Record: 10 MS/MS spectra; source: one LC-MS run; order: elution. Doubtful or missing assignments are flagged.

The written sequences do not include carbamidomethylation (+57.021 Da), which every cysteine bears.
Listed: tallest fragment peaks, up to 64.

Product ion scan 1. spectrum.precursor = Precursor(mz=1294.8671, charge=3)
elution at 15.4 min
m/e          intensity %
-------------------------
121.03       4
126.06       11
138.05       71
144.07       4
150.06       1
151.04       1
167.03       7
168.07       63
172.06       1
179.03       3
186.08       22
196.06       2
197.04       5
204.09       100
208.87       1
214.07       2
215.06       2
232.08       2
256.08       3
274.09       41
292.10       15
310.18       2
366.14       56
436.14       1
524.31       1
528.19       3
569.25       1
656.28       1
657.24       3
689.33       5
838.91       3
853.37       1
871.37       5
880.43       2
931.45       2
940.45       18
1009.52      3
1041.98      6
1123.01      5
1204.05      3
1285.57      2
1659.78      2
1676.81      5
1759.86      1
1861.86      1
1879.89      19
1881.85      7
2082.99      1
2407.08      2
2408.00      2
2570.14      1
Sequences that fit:
* VTACHSSQPN(HexNAc4Hex5NeuAc2)ATLYK as its M+1 isotope, 0.90
Intensity explained: 86%
Bond coverage: 5 of 14
Protein's organism: Homo sapiens
Peaks accounted for:
204.09,oxonium HexNAc
138.05,oxonium HexNAc fragment
168.07,oxonium HexNAc-2H2O
366.14,oxonium HexHexNAc
274.09,oxonium NeuAc-H2O
186.08,oxonium HexNAc-H2O
1879.89,Y1
940.45,Y1++
292.10,oxonium NeuAc
1041.98,Y2++
1123.01,Y3++
871.37,b8
1676.81,Y0
144.07,oxonium HexNAc fragment
1204.05,Y4++
838.91,Y0++
528.19,oxonium Hex2HexNAc
657.24,oxonium HexHexNAcNeuAc
310.18,y2
2407.08,Y4
569.25,b5
853.37,b8-H2O
656.28,b6
524.31,y4
2082.99,Y2

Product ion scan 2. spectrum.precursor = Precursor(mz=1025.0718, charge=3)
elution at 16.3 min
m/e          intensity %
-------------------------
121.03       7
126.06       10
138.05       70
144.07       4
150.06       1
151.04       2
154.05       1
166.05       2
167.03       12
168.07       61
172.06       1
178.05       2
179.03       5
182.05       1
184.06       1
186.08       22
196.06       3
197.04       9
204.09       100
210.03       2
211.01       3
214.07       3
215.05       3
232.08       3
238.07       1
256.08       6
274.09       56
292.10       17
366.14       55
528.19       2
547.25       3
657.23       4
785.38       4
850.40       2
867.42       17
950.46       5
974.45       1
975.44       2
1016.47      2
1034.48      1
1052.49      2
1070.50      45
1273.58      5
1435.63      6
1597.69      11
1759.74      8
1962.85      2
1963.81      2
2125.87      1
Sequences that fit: no confident match

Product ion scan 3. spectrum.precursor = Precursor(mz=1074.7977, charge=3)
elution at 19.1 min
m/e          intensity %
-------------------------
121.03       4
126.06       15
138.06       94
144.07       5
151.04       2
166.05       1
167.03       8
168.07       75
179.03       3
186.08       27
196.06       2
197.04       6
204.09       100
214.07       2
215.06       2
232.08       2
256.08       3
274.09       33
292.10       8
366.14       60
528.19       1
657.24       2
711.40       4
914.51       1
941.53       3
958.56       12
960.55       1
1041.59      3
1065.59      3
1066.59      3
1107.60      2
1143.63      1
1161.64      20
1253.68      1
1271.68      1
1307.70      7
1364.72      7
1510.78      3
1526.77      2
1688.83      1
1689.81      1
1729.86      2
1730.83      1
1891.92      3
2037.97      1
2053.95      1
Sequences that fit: unknown

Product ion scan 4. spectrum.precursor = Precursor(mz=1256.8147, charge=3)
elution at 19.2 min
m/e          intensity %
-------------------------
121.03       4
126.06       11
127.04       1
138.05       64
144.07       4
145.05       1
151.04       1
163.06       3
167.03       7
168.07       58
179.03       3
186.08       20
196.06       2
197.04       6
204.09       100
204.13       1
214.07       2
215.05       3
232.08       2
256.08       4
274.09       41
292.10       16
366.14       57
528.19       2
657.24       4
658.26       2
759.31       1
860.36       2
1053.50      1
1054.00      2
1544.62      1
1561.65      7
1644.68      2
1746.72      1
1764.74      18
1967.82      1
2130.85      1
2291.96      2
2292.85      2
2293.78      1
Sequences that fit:
* ISEEN(HexNAc4Hex5NeuAc2)ETTCYMGK as its M+2 isotope, 0.90
Intensity explained: 86%
Bond coverage: 4 of 12
Protein's organism: Homo sapiens
Peaks accounted for:
204.09,oxonium HexNAc
138.05,oxonium HexNAc fragment
168.07,oxonium HexNAc-2H2O
366.14,oxonium HexHexNAc
274.09,oxonium NeuAc-H2O
186.08,oxonium HexNAc-H2O
1764.74,Y1
292.10,oxonium NeuAc
1561.65,Y0
657.24,oxonium HexHexNAcNeuAc
144.07,oxonium HexNAc fragment
528.19,oxonium Hex2HexNAc
860.36,y7
658.26,y5
1967.82,Y2
759.31,y6
204.13,y2

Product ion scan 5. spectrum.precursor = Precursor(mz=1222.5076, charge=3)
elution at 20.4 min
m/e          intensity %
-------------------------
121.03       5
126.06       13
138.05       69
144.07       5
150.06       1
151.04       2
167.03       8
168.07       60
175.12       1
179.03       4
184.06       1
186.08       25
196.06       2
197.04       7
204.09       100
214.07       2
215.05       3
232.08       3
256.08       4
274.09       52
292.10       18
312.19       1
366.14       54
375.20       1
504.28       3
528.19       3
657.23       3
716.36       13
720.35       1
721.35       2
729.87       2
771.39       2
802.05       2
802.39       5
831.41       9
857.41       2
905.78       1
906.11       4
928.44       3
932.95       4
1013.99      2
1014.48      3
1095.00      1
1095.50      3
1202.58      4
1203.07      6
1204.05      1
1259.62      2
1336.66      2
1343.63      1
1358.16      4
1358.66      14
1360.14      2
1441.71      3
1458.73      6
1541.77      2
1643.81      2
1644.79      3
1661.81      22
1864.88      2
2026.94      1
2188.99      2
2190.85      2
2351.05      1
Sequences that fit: none found

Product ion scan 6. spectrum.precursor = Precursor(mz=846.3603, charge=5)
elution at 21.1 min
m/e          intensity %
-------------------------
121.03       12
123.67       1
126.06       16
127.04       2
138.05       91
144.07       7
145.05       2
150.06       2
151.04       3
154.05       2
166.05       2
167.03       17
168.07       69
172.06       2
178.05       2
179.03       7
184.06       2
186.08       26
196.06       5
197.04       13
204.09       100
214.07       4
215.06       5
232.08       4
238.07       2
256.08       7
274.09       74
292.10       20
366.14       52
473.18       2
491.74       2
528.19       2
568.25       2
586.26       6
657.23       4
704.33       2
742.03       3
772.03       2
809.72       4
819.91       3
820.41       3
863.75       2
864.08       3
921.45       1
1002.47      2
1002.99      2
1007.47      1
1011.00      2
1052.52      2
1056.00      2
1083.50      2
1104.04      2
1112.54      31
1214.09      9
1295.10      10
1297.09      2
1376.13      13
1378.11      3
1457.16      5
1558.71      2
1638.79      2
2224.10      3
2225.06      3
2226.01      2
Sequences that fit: no confident match

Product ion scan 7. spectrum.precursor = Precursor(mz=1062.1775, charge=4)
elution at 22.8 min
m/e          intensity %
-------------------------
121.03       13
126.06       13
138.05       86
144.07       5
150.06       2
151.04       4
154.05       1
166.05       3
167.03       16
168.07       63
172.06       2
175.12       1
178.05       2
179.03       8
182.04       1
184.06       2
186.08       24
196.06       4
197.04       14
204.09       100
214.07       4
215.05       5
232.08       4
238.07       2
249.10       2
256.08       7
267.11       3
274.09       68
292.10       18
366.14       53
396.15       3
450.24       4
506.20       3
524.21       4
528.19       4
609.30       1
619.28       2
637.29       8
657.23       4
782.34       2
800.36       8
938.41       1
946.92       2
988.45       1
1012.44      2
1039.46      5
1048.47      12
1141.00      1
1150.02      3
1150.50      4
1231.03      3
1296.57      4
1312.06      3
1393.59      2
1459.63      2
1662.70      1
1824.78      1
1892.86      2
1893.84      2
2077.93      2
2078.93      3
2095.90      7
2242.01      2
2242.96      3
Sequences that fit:
* EHEGAIYPDN(HexNAc4Hex5Fuc1NeuAc2)TTDFQR as its M+2 isotope, 0.90
Intensity explained: 77%
Bond coverage: 8 of 15
Protein's organism: Homo sapiens
Peaks accounted for:
204.09,oxonium HexNAc
138.05,oxonium HexNAc fragment
274.09,oxonium NeuAc-H2O
168.07,oxonium HexNAc-2H2O
366.14,oxonium HexHexNAc
186.08,oxonium HexNAc-H2O
292.10,oxonium NeuAc
1048.47,Y1++
637.29,b6
800.36,b7
2095.90,Y1
144.07,oxonium HexNAc fragment
524.21,b5
450.24,y3
528.19,oxonium Hex2HexNAc
657.23,oxonium HexHexNAcNeuAc
267.11,b2
1231.03,Y3++
1312.06,Y4++
506.20,b5-H2O
396.15,b3
619.28,b6-H2O
249.10,b2-H2O
782.34,b7-H2O
946.92,Y0++
1012.44,b9
609.30,a6
175.12,y1

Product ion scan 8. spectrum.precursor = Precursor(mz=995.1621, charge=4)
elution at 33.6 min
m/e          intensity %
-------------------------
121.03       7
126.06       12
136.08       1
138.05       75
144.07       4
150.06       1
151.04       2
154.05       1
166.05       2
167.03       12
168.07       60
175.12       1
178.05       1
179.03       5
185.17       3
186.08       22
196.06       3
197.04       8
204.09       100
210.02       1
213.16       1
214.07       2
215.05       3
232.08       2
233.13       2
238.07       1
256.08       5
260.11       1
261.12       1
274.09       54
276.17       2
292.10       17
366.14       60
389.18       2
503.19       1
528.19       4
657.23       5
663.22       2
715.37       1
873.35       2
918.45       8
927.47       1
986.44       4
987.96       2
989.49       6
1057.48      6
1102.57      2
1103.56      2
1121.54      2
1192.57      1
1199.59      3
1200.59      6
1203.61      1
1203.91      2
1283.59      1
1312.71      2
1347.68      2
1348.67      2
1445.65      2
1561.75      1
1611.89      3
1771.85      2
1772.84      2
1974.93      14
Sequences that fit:
* VCQDCPLLAPLN(HexNAc4Hex5NeuAc2)DTR as its M+1 isotope, 0.90
Intensity explained: 77%
Bond coverage: 8 of 14
Protein's organism: Homo sapiens
Peaks accounted for:
204.09,oxonium HexNAc
138.05,oxonium HexNAc fragment
168.07,oxonium HexNAc-2H2O
366.14,oxonium HexHexNAc
274.09,oxonium NeuAc-H2O
186.08,oxonium HexNAc-H2O
292.10,oxonium NeuAc
1974.93,Y1
1057.48,b9
657.23,oxonium HexHexNAcNeuAc
144.07,oxonium HexNAc fragment
986.44,b8
528.19,oxonium Hex2HexNAc
276.17,y2
987.96,Y1++
663.22,b5
873.35,b7
1771.85,Y0
715.37,y6
175.12,y1
260.11,b2
503.19,b4

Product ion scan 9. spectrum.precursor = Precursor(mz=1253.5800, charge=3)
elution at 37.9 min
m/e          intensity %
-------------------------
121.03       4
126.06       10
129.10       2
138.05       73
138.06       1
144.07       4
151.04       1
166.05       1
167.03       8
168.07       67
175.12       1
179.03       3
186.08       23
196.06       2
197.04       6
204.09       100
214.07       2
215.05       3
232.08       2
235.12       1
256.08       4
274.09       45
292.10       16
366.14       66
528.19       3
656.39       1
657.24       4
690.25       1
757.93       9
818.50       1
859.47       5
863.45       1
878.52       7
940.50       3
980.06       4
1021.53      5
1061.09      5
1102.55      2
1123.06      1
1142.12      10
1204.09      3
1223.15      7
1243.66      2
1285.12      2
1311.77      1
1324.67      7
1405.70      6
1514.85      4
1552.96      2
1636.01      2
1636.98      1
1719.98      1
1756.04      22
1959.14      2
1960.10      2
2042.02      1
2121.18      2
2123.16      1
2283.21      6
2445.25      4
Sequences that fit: unknown

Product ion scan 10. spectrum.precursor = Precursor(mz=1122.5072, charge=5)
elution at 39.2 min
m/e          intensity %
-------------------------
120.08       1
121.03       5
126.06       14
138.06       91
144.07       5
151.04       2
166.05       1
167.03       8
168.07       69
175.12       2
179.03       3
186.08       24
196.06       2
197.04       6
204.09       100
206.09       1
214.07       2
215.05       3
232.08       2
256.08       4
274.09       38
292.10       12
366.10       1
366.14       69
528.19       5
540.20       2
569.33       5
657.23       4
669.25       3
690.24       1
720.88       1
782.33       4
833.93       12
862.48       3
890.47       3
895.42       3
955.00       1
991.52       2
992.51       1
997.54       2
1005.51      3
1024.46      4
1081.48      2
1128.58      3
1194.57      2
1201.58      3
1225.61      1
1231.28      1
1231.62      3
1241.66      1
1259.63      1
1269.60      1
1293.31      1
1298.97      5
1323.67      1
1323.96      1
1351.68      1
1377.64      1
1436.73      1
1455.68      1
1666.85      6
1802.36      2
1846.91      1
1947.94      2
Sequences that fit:
* ADTHDEILEGLNFNLTEIPEAQIHEGFQELLR carrying about 1915 Da of N-glycan of unsettled composition, taking the precursor as the M+2 isotope peak, 0.90
Peaks accounted for:
204.09,oxonium HexNAc
138.06,oxonium HexNAc fragment
366.14,oxonium HexHexNAc
168.07,oxonium HexNAc-2H2O
186.08,oxonium HexNAc-H2O
833.93,y14++
1666.85,y14
528.19,oxonium Hex2HexNAc
144.07,oxonium HexNAc fragment
1298.97,Y1+++
782.33,b7
1024.46,b9
1128.58,y9
1231.62,Y0+++ isotope
895.42,b8
890.47,y15++
669.25,b6
862.48,y7
1005.51,y17++
175.12,y1
991.52,y8
1194.57,b11
540.20,b5
1081.48,b10
1241.66,y10
955.00,y16++
1231.28,Y0+++
120.08,F immonium
720.88,y12++
1455.68,b13

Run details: The analysed material came from Homo sapiens. The proteins were cleaved with trypsin. Mass spectrometer: Q Exactive HF. Fragmentation method: HCD.